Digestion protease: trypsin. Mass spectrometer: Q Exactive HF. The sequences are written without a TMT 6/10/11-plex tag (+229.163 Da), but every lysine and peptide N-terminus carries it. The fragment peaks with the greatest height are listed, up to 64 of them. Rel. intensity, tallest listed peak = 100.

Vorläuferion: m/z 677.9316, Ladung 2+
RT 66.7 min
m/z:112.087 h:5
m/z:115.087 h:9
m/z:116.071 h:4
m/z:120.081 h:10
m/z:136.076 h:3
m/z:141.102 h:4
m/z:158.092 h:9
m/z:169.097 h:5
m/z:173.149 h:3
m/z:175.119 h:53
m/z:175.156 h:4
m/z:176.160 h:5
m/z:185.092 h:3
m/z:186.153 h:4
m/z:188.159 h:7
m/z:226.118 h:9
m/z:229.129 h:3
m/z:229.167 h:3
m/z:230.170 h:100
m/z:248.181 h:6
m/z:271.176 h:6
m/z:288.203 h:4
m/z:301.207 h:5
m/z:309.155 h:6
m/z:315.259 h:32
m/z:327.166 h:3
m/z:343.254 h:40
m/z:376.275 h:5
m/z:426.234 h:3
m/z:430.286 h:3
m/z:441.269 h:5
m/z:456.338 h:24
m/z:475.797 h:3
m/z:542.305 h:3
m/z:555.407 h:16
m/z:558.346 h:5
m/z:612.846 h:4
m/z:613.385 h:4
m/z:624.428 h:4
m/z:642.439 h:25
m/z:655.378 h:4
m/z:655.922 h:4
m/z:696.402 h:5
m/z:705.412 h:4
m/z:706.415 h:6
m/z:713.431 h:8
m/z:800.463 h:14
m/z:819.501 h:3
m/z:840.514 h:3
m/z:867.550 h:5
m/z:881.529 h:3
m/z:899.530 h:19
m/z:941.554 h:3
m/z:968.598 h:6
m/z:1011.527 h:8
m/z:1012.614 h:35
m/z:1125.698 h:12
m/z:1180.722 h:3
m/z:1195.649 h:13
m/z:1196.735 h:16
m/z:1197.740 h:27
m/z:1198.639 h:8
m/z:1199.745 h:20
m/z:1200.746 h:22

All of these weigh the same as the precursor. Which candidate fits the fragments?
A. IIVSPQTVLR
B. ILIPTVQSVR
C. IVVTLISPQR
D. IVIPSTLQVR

A
Matched b and y ions: 12 for A, 6 for B, 6 for C and 7 for D.

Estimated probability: 99%
Peak assignments:
- 230.170: whole tag
- 175.119: y1
- 343.254: b1
- 1012.614: y9
- 315.259: a1
- 642.439: b4
- 456.338: b2
- 899.530: y8
- 555.407: b3
- 800.463: y7
- 158.092: y1-NH3
- 226.118: internal PQ
- 713.431: y6
- 968.598: b7
- 271.176: y2-NH3
- 309.155: internal PQT-H2O
- 696.402: y6-NH3
- 112.087: immonium R-NH3
- 867.550: b6
- 624.428: b4-H2O
- 288.203: y2
- 327.166: internal PQT
- 426.234: internal PQTV
- 185.092: internal SP